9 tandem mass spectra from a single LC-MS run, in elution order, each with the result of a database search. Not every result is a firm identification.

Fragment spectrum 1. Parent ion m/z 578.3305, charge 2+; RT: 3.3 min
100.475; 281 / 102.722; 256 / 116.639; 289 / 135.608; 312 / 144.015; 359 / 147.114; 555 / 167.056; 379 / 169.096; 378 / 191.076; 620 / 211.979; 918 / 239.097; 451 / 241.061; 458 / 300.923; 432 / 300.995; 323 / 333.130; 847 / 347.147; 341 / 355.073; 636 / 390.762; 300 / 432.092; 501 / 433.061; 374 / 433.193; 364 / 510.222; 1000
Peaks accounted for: y1 at 147.114 | b2 at 169.096
Ranking:
  APQKLNVEEK	very weak

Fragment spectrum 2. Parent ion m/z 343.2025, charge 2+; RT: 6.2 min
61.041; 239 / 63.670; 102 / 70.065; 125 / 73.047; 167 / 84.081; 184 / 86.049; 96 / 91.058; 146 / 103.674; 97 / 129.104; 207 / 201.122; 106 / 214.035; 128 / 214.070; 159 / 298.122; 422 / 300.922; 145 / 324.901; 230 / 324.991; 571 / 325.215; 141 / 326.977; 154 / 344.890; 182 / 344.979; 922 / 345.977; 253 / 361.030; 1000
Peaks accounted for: -
Ranking: unidentified

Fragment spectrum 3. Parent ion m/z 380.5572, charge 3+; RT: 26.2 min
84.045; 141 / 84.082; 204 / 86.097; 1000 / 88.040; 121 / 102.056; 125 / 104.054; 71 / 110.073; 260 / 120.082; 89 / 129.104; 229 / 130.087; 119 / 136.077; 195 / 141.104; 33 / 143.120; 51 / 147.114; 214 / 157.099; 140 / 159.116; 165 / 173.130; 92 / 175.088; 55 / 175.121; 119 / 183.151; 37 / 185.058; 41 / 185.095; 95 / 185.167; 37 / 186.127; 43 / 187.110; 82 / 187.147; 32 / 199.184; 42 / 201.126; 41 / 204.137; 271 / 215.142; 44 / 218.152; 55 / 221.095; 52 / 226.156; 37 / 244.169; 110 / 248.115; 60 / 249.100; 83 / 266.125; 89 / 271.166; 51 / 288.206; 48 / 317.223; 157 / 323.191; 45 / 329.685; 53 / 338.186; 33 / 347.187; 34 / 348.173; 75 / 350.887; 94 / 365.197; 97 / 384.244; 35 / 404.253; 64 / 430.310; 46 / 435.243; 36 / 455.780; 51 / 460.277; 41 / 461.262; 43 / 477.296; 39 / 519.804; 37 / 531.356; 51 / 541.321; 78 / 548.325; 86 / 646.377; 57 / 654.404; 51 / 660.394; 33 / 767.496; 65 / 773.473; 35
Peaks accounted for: y1 at 147.114 | y2 at 218.152 | y5 at 531.356 | y6 at 660.394 | y7 at 773.473 | y8(2+) at 455.780 | y10(2+) at 519.804 | y1-H2O at 129.104 | y1-NH3 at 130.087 | y2-NH3 at 201.126 | b4-H2O(2+) at 175.088 | internal GAH at 266.125 | immonium E-H2O at 84.045 | immonium K-NH3 at 84.082 | immonium L/I at 86.097 | immonium E at 102.056 | immonium H at 110.073
Ranking:
  TGAHLELSLAK	strong
Modified residues: none
Formula: C50H86N14O16
Calculated mass: 1138.6346 Da
Precursor mass error: +13.3 ppm
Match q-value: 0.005

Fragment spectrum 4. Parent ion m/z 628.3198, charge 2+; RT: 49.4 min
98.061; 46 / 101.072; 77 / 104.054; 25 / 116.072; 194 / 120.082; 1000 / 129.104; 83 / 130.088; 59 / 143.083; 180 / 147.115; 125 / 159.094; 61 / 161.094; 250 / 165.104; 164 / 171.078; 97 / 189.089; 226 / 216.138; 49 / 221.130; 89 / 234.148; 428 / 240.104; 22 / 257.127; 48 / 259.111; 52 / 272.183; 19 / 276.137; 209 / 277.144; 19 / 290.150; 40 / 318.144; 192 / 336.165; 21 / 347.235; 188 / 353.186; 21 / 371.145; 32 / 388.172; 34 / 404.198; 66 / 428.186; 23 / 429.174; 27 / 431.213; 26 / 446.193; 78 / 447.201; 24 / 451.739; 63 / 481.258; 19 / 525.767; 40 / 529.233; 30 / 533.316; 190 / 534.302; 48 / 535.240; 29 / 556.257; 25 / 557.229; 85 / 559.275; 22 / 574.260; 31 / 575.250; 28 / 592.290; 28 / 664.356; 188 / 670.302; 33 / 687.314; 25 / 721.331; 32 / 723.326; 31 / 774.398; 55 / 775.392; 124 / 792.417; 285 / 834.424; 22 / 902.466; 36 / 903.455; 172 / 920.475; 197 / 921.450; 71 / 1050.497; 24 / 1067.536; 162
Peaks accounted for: -
Ranking: unknown

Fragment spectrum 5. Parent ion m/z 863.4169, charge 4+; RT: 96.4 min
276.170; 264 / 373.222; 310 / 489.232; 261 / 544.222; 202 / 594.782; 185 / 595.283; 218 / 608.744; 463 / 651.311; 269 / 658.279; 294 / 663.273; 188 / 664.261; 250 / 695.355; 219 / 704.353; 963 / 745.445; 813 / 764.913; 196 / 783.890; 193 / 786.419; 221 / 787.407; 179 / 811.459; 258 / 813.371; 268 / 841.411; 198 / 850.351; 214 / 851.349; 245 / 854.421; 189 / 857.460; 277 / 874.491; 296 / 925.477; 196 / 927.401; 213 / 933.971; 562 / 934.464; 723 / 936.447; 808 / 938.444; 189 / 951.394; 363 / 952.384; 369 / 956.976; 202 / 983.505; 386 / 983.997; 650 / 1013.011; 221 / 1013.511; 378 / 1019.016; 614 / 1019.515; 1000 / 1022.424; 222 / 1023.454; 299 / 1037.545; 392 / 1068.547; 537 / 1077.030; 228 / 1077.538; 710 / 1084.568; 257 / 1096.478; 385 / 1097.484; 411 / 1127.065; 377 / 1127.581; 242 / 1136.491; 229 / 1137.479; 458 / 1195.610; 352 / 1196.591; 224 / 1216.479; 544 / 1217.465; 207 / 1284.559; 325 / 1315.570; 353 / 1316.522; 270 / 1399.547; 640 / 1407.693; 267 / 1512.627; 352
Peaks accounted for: -
Ranking: no reliable match

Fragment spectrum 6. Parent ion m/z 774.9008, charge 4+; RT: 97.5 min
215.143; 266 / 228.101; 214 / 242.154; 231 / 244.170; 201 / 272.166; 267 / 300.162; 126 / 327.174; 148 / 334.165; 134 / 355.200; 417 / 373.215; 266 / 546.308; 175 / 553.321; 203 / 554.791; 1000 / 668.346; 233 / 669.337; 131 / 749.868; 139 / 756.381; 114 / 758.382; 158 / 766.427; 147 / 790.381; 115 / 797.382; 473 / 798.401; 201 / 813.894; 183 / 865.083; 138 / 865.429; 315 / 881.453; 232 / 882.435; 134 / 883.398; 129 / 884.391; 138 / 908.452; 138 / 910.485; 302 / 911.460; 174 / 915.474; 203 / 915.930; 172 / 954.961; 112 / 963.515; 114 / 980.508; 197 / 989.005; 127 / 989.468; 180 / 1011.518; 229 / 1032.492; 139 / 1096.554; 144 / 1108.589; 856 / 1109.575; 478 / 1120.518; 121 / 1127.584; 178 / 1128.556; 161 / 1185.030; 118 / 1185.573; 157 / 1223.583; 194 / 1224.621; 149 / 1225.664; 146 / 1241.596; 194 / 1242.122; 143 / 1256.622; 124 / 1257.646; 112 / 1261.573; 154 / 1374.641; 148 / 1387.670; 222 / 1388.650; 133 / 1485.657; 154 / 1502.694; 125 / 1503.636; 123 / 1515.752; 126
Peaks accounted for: -
Ranking: none found

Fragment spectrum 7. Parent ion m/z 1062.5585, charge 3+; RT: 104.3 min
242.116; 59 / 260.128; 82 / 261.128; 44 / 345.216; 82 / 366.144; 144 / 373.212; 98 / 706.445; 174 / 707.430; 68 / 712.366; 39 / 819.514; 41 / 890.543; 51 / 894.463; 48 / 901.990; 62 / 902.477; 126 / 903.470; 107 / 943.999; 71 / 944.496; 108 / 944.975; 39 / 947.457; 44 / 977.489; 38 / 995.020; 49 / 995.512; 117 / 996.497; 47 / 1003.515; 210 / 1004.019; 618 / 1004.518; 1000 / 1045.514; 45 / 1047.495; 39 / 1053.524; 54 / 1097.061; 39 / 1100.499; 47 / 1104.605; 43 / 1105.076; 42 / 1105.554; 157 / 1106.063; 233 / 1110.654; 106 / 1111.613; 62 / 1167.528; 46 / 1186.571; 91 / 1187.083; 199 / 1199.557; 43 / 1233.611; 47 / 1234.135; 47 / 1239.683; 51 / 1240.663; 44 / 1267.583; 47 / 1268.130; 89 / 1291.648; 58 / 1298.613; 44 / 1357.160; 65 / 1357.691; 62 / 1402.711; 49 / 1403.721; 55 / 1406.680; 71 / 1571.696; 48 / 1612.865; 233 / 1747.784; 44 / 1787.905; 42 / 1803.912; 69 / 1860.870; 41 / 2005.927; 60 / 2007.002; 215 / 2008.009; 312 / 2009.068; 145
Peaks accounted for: -
Ranking: unassigned

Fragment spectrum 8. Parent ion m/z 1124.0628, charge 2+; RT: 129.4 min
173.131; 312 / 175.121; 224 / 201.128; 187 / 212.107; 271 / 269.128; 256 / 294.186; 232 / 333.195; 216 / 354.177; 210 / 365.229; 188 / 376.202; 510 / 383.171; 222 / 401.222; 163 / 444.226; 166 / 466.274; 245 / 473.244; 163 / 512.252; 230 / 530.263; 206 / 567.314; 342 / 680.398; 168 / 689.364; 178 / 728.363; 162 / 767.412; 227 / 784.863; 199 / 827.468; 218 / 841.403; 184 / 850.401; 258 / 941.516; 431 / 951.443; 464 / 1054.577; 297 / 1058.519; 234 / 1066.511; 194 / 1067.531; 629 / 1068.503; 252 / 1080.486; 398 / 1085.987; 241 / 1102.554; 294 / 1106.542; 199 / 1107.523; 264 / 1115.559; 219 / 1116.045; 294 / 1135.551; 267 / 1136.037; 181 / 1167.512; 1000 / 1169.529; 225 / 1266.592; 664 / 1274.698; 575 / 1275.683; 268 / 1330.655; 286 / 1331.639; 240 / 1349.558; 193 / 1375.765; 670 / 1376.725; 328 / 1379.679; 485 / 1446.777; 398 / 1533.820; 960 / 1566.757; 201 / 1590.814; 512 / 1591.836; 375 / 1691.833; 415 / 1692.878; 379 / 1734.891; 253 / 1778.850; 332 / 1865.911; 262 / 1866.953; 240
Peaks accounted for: -
Ranking: unidentified

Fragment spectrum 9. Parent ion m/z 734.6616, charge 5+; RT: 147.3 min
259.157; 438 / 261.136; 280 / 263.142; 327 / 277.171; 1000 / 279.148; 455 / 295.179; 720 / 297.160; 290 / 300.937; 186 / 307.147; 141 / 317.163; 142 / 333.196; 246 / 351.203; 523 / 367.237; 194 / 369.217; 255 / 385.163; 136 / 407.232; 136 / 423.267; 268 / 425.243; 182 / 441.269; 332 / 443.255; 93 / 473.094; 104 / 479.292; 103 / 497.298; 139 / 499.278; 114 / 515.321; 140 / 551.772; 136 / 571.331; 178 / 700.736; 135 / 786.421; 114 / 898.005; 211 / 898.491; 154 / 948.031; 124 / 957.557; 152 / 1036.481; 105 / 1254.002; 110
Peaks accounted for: -
Ranking: not identified

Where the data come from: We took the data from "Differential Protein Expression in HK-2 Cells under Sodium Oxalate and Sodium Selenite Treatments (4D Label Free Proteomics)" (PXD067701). Source species: Homo sapiens. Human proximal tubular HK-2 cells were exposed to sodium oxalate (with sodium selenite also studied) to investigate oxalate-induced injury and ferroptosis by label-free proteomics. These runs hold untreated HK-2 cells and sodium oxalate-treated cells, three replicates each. Sample conditions: strain: HK-2; material: cells. Digestion enzyme: trypsin. Tandem mass spectra were obtained on Q Exactive by means of HCD fragmentation.